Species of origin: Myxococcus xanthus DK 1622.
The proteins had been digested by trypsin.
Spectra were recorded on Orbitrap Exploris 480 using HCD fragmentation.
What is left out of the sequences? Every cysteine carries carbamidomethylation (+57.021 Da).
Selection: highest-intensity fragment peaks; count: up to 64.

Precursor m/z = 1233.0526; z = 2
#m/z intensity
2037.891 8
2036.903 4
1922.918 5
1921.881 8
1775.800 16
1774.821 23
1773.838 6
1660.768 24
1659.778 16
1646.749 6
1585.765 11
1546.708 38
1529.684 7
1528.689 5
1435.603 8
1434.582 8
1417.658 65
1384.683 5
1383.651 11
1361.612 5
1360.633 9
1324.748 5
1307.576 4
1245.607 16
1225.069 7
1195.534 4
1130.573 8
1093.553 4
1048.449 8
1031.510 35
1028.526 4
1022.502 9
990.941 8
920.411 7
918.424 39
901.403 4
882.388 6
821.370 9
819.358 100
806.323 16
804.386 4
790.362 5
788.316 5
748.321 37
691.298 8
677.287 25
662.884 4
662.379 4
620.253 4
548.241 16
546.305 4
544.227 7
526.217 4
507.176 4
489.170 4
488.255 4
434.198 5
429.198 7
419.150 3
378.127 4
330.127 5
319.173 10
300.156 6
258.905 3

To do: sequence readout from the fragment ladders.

The precursor is at m/z 1233.0526, its charge is 2+, and its neutral mass is 2464.091 Da.

y-ion series, C-terminus onward, starting at 19.018 (water plus a proton):
y? 319.173: +300.155 = an unread stretch
y? 434.198: +115.025 = D
y? 548.241: +114.043 = N
y? 677.287: +129.046 = E
y? 748.321: +71.034 = A
y? 819.358: +71.037 = A
y? 918.424: +99.066 = V
y? 1031.510: +113.086 = L/I
y? 1130.573: +99.063 = V
y? 1245.607: +115.034 = D
y? 1360.633: +115.026 = D
y? 1417.658: +57.025 = G
y? 1546.708: +129.050 = E
y? 1659.778: +113.070 = L/I
y? 1774.821: +115.043 = D
y? 1921.881: +147.060 = F
y? 2036.903: +115.022 = D
End of the y ladder to MH+: 428.19 = an unread stretch

b ladder, starting at 1.007 for a proton, read from the N-terminus:
b? 300.156: +299.149 = possibly L/I + W
b? 429.198: +129.042 = E
b? 544.227: +115.029 = D
b? 691.298: +147.071 = F
b? 806.323: +115.025 = D
b? 1048.449: +242.126 = possibly E + L/I, or K + N
b? 1434.582: +386.133 = an unread stretch
b? 1646.749: +212.167 = possibly L/I + V

Together the steps give [gap 299.149]EDFDLEGDDVLVAAEND[gap 300.155], with each open stretch written as its mass. L stands for leucine or isoleucine, which have the same mass.

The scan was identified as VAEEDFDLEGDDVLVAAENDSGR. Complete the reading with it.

- VAE: calculated 299.148, observed 299.149
- SGR: calculated 300.155, observed 300.155
The peptide's calculated mass is 2464.088 Da.

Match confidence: 0.99
Fragment matches: {"819.358": "y8", "1417.658": "y14", "918.424": "y9", "1546.708": "y15", "748.321": "y7", "1031.510": "y10", "677.287": "y6", "1660.768": "y16+i", "1774.821": "y17", "1245.607": "y12", "1659.778": "y16", "548.241": "y5", "806.323": "b7", "319.173": "y3", "1360.633": "y13", "1130.573": "y11", "1434.582": "b13", "1921.881": "y18", "691.298": "b6", "2037.891": "y19+i", "1048.449": "b9", "544.227": "b5", "1529.684": "b14-H2O", "429.198": "b4", "1646.749": "b15", "300.156": "b3", "788.316": "b7-H2O", "434.198": "y4", "1528.689": "y15-H2O", "330.127": "int. AEE", "526.217": "b5-H2O", "901.403": "b8-H2O", "2036.903": "y19", "378.127": "int. DFD", "507.176": "int. EDFD"}